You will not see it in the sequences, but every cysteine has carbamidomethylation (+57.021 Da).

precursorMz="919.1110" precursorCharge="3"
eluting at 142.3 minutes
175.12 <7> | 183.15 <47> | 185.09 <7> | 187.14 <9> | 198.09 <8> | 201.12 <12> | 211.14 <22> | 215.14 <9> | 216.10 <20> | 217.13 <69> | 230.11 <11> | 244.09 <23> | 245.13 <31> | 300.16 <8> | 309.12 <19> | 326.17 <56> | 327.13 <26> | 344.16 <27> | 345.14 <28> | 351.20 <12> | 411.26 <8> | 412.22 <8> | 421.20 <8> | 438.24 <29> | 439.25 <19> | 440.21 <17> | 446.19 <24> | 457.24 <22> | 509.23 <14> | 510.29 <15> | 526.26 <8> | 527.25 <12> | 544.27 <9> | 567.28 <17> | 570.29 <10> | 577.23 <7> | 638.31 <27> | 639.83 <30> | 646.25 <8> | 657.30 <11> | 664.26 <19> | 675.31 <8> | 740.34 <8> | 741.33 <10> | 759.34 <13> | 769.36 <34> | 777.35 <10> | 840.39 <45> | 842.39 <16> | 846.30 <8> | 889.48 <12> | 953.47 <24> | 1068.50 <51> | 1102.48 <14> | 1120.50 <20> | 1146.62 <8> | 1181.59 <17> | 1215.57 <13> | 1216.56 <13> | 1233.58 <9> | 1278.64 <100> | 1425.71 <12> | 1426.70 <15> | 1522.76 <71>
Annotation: {"y3 +GFK": 351.20, "y4 +S": 438.24, "y5 +E": 567.28, "y6 +A": 638.31, "y7 +M": 769.36, "y8 +A": 840.39, "y9 +L": 953.47, "y10 +D": 1068.50, "y11 +I": 1181.59, "y12 +P": 1278.64, "y12++": 639.83, "y13 +F": 1425.71, "y14 +P": 1522.76, "b2 +QS": 216.10, "b3 +Q": 344.16, "b4 +I": 457.24, "b5 +S": 544.27, "b6 +M": 675.31, "b10": 1120.50, "b11 +L": 1233.58, "b2-H2O": 198.09, "b3-NH3": 327.13, "b4-NH3": 440.21, "b5-H2O": 526.26, "b5-NH3": 527.25, "b6-H2O": 657.30, "b7-NH3": 759.34, "b10-H2O": 1102.48, "b11-H2O": 1215.57, "b11-NH3": 1216.56, "int LP-CO": 183.15, "int IS": 201.12, "int LP": 211.14, "int PF-CO": 217.13, "int TQ": 230.11, "int QD": 244.09, "int PF": 245.13, "int DLA": 300.16, "int DLP": 326.17, "int TQD": 345.14, "int TTQD": 446.19, "int PIDLA": 510.29, "int PFPID": 570.29}
Top hit: QSQISMTTQDLPFPIDLAMAESGFK, probability 99%
Mass error: -4.8 ppm; Share of listed intensity explained: 82%; Bond coverage: 18 of 24; Protein's organism: Ruegeria pomeroyi; Observed mass: 2754.311 Da; Order not shown by the fragments: Q1-S2, T7-D10, G23-K25

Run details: Organisms in this study: Alteromonas macleodii and Ruegeria pomeroyi DSS-3. Recorded for this sample: strain: DSS-3; material: cells; medium: acetate. Proteolysis: trypsin. Spectra from Orbitrap Fusion.